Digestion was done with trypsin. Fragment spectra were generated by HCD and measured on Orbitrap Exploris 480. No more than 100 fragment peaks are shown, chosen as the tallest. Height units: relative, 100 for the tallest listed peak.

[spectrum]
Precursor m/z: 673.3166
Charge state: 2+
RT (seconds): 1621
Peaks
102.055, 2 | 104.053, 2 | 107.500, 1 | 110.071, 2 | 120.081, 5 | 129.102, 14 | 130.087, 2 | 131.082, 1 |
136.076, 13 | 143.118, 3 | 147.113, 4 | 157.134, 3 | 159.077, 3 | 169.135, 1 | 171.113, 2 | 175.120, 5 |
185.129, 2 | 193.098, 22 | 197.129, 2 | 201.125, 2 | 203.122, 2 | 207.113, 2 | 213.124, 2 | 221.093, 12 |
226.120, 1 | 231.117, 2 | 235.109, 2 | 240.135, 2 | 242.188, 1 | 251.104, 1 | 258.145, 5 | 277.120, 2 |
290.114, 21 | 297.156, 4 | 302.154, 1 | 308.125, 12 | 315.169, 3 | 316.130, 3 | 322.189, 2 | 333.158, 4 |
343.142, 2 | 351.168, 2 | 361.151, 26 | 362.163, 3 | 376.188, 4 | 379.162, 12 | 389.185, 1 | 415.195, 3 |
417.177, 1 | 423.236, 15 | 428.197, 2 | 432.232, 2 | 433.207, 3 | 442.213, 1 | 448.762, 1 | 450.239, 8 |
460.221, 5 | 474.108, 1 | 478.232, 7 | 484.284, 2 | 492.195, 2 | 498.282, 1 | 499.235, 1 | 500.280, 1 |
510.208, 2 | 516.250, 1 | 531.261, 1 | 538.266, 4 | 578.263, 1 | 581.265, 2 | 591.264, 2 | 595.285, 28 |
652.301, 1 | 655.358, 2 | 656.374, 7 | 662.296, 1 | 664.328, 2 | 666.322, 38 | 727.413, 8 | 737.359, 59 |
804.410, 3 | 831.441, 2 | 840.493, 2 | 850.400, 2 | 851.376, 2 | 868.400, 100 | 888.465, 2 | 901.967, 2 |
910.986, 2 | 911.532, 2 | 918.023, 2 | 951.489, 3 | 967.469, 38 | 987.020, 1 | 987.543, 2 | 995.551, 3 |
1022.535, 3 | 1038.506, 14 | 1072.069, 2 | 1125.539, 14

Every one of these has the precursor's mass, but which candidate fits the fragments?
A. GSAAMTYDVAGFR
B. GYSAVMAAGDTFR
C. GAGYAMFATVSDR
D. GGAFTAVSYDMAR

It is B, GYSAVMAAGDTFR.

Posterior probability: 0.99
Peak assignments: y1 +R at 175.120; y2 +F at 322.189; y3 +T at 423.236; y4 +D at 538.266; y5 +G at 595.285; y6 +A at 666.322; y7 +A at 737.359; y8 +M at 868.400; y9 +V at 967.469; y10 +A at 1038.506; y11 +S at 1125.539; b2 +GY at 221.093; b3 +S at 308.125; b4 +A at 379.162; b5 +V at 478.232; y5-17 at 578.263; y8-17 at 851.376; b3-18 at 290.114; b4-18 at 361.151; b5-18 at 460.221; b6-18 at 591.264; b7-18 at 662.296; a2 at 193.098; a4 at 351.168; a5 at 450.239; int(SA-28) at 131.082; int(AV-28) at 143.118; int(SA) at 159.077; int(AV) at 171.113; int(VM-28) at 203.122; int(VM) at 231.117; int(SAV-18) at 240.135; int(YS) at 251.104; int(SAV) at 258.145; int(AVM) at 302.154; int(SAVM) at 389.185; M immonium at 104.053; F immonium at 120.081; Y immonium at 136.076
Apparently also in the isolation window: LAPVNTKVDGIAIAGVAQGPK, charge 3, m/z 673.73; its peaks: y1 at 147.113; b2 at 185.129; y5 at 500.280; y7 at 656.374; y8 at 727.413; y9 at 840.493; y10 at 911.532; b10 at 995.551